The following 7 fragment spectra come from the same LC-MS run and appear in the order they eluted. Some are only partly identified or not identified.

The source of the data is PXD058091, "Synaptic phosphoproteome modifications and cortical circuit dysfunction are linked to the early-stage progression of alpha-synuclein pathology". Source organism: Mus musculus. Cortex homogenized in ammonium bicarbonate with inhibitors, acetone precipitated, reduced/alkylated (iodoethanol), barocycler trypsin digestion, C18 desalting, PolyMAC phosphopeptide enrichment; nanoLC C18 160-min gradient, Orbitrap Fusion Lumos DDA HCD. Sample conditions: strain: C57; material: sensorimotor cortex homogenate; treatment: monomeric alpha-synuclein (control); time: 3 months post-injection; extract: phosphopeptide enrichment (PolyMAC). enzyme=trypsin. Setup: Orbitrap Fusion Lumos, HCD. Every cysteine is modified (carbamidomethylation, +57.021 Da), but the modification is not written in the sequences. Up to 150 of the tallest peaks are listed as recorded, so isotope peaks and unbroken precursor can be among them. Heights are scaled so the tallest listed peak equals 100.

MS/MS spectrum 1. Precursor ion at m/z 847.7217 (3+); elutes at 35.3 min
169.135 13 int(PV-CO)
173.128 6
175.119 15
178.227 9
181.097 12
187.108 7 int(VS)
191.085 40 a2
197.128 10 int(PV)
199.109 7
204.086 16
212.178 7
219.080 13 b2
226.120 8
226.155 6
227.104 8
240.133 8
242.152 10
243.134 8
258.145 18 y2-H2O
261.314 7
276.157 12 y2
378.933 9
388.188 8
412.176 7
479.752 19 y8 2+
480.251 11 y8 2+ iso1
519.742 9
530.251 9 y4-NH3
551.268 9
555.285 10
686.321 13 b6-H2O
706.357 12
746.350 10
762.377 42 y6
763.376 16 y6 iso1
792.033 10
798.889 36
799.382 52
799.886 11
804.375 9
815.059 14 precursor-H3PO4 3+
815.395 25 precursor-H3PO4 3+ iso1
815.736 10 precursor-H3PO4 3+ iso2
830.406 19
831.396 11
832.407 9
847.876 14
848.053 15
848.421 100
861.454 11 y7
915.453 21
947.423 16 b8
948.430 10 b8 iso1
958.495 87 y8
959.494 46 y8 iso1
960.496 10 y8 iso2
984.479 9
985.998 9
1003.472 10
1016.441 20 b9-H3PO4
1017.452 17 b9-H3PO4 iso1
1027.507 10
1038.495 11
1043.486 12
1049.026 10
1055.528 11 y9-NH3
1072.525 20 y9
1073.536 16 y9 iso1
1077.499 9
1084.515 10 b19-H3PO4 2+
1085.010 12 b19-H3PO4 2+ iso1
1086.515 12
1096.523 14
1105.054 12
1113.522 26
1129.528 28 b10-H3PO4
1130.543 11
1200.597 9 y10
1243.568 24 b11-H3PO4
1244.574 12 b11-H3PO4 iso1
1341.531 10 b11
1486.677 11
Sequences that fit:
1) SMESLRQDS(ph)LNQNPVSQRDEK, probability 95%
Formula: C98H166N33O42PS | Matched intensity: 49% | Source protein: Glutamate receptor ionotropic, NMDA 2A (Grin2a, P35436) | Location: 1017-1037 | Species: Mus musculus

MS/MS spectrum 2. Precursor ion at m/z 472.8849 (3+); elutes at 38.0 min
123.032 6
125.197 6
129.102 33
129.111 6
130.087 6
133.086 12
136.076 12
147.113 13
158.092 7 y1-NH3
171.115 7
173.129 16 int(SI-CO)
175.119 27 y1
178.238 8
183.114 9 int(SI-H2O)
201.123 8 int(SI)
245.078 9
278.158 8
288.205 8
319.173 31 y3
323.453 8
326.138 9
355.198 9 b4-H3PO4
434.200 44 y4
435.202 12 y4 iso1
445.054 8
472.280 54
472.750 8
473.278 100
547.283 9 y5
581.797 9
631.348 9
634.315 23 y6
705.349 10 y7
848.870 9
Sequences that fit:
1) TAS(ph)LTSAASIDGSR, probability 40%
2) T(ph)ASLTSAASIDGSR, probability 35%
3) TASLTS(ph)AASIDGSR, probability 10%
4) TASLT(ph)SAASIDGSR, probability 10%
Source protein: Protein NDRG2 (Ndrg2, Q9QYG0) | Location: 330-343 | Species: Mus musculus

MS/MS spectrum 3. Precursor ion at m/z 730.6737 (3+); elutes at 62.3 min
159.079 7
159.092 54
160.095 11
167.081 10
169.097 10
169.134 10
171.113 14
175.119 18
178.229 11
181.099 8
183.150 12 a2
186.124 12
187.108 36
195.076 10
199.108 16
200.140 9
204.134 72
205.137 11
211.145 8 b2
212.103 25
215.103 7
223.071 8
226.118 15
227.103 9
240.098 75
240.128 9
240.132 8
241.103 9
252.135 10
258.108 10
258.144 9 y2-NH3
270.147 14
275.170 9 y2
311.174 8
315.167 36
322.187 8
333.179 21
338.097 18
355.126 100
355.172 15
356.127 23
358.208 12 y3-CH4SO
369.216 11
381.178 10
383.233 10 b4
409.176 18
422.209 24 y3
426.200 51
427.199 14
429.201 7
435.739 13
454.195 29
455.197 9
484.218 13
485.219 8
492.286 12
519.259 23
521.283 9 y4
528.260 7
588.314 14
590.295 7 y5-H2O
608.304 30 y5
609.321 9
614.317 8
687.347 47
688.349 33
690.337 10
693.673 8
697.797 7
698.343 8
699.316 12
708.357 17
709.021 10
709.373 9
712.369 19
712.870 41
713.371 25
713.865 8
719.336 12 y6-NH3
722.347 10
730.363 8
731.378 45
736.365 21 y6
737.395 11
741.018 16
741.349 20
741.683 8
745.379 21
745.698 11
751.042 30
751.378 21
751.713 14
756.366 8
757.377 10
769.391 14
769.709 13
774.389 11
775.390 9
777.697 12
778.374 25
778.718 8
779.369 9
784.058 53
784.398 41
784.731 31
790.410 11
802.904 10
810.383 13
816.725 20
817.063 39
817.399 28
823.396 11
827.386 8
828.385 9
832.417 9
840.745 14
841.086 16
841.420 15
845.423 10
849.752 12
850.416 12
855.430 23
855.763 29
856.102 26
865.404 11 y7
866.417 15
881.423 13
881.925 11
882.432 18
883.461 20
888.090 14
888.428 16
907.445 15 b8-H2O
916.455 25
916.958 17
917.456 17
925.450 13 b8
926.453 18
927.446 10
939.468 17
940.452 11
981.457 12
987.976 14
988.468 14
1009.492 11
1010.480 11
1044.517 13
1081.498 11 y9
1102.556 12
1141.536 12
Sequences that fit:
1) LPTAVSLY(ph)SPTDEQSVM(ox)QK, probability 75%
2) LPTAVS(ph)LYSPTDEQSVM(ox)QK, probability 5%
3) LPTAVSLYS(ph)PTDEQSVM(ox)QK, probability 5%
Source protein: Protein piccolo (Pclo, Q9QYX7) | Location: 1821-1839 | Species: Mus musculus

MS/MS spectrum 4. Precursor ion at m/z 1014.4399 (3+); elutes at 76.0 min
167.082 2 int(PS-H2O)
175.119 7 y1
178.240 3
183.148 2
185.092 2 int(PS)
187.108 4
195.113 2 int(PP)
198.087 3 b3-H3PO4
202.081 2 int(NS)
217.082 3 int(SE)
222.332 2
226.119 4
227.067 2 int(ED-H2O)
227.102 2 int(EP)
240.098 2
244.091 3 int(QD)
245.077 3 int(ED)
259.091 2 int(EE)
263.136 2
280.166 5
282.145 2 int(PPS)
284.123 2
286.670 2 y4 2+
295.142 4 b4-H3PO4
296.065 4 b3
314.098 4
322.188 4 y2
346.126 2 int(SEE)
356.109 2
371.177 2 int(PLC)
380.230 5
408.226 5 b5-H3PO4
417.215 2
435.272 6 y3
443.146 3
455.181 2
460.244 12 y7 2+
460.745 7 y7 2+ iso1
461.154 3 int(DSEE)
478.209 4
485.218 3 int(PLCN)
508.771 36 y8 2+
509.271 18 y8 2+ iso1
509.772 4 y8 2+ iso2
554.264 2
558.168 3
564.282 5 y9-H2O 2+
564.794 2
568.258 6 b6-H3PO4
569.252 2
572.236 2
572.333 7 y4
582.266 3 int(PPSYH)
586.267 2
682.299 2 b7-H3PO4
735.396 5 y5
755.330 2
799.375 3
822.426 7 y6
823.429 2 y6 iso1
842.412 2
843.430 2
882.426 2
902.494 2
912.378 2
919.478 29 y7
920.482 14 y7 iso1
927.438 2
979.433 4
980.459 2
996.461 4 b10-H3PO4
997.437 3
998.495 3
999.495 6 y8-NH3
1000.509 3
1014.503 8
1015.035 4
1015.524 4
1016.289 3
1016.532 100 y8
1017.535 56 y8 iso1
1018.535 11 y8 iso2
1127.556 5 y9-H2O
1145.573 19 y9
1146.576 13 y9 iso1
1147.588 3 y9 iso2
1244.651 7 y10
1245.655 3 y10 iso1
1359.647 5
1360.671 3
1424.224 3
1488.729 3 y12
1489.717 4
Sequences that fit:
1) AGS(ph)PLCNSNLQDSEEDVEPPSYHLFR, probability 98%
Formula: C126H190N35O49PS | Matched intensity: 78% | Source protein: Rho GTPase-activating protein 35 (Arhgap35, Q91YM2) | Location: 973-998 | Species: Mus musculus

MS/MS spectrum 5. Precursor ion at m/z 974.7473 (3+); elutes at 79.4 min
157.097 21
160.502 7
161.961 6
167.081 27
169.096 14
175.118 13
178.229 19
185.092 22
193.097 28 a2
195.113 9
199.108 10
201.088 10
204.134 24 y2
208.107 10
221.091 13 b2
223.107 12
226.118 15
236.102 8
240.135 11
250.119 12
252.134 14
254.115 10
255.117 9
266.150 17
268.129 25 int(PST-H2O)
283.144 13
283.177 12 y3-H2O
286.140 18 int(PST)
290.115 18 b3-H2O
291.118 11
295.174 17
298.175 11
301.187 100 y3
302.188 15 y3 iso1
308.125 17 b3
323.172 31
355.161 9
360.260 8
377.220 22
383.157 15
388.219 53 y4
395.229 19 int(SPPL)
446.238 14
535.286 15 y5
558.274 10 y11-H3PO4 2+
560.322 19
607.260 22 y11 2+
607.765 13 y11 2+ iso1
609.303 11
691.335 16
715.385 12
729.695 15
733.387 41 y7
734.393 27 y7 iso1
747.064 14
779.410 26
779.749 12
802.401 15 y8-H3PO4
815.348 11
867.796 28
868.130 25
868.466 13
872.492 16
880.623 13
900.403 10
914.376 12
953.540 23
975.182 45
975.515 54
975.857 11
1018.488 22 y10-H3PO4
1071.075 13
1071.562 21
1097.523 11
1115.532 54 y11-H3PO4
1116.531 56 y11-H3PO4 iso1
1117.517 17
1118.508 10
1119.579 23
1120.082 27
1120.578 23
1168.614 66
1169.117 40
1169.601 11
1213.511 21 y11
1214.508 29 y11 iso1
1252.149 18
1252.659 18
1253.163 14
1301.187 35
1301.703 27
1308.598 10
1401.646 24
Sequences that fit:
1) GYSYFTGSSPPLS(ph)PSTPSES(ph)PTFSPGK, probability 35%
2) GYSYFTGSS(ph)PPLSPSTPSES(ph)PTFSPGK, probability 25%
3) GYSYFTGS(ph)SPPLSPSTPSES(ph)PTFSPGK, probability 5%
4) GYSYFT(ph)GSSPPLSPSTPSES(ph)PTFSPGK, probability 5%
5) none of these, probability 30%

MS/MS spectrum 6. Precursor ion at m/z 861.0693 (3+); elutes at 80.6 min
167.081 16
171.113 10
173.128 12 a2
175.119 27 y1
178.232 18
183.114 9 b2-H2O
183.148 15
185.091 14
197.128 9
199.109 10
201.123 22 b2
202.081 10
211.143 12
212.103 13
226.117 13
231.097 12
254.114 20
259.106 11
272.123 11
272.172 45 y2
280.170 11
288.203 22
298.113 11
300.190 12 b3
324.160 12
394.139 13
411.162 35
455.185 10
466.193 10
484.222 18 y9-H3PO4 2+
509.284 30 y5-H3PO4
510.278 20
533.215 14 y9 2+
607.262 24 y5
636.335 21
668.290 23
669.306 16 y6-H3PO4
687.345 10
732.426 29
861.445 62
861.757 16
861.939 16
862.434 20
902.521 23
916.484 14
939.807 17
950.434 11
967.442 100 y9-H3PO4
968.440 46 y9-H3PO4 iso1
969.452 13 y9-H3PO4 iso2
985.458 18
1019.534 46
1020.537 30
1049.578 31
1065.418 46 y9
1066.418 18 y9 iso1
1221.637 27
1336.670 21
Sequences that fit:
1) SLVSPIPS(ph)PTGTISVPNSCPAS(ph)PR, probability 40%
2) SLVS(ph)PIPSPTGTISVPNSCPAS(ph)PR, probability 25%
3) SLVSPIPSPTGTIS(ph)VPNSCPAS(ph)PR, probability 10%
4) SLVSPIPSPTGT(ph)ISVPNSCPAS(ph)PR, probability 10%
5) none of these, probability 15%
Source protein: Forkhead box protein K1 (Foxk1, P42128) | Location: 222-245 | Species: Mus musculus

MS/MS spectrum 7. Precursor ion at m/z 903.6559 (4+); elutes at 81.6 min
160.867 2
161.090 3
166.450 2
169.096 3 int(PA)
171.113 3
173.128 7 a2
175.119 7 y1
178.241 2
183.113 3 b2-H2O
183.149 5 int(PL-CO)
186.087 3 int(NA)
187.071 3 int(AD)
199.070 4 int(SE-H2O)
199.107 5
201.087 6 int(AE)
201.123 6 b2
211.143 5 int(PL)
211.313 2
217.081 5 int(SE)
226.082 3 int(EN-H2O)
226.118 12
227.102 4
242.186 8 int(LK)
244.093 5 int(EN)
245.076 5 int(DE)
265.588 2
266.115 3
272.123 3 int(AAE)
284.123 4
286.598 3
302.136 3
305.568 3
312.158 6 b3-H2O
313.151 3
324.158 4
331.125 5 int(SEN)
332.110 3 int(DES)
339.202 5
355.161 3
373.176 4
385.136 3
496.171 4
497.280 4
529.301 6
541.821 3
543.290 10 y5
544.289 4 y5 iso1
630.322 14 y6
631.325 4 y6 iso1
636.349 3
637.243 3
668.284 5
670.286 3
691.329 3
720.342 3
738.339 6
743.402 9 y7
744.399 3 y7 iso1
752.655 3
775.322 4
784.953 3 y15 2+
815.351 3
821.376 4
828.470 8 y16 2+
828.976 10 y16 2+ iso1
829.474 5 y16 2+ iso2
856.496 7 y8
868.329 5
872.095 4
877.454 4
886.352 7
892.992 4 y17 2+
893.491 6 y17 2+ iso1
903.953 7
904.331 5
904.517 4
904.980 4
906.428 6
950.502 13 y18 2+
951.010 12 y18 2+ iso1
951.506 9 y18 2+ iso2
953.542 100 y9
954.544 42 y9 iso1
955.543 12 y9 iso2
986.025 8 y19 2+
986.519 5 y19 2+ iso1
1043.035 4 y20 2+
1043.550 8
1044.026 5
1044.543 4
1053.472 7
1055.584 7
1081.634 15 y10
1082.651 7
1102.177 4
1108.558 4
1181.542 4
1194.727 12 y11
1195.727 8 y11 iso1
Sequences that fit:
1) ISENYS(ph)DKS(ph)DVENADESSSSILKPLISPAAER, probability 35%
2) ISENY(ph)SDKS(ph)DVENADESSSSILKPLISPAAER, probability 15%
3) ISENY(ph)S(ph)DKSDVENADESSSSILKPLISPAAER, probability 15%
4) IS(ph)ENYSDKS(ph)DVENADESSSSILKPLISPAAER, probability 10%
5) none of these, probability 25%